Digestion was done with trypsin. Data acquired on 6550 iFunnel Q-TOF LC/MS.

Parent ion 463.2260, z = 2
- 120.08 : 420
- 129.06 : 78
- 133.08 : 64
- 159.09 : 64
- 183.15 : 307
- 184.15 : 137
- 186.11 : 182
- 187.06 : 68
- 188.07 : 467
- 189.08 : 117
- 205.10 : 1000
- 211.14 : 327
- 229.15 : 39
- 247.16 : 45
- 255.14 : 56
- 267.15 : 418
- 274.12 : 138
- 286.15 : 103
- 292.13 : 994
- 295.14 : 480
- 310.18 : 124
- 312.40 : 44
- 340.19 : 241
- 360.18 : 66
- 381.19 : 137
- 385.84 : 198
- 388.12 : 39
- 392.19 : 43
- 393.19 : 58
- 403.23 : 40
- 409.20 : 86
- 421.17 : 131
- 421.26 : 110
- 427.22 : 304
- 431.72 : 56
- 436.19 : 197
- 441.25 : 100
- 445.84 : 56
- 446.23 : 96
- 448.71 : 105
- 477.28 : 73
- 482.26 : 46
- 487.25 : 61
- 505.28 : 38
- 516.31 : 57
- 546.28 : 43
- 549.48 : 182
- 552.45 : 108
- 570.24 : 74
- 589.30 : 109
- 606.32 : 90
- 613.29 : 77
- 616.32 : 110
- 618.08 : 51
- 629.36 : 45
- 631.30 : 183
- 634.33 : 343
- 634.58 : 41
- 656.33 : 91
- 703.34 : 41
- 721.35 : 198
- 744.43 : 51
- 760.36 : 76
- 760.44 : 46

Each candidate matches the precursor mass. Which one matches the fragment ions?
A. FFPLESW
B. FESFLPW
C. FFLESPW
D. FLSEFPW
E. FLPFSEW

(A)

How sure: 0.95
Fragment annotation: 205.10 y1 | 292.13 y2 | 295.14 b2 | 120.08 imm(F) | 267.15 a2 | 634.33 b5 | 211.14 int. PL | 183.15 int. PL-CO | 427.22 int. PLES | 340.19 int. PLE | 721.35 b6 | 631.30 y5 | 274.12 y2-H2O | 421.17 y3 | 616.32 b5-H2O | 606.32 a5 | 613.29 y5-H2O | 760.36 y6-H2O | 477.28 a4 | 159.09 imm(W) | 392.19 b3 | 703.34 b6-H2O | 505.28 b4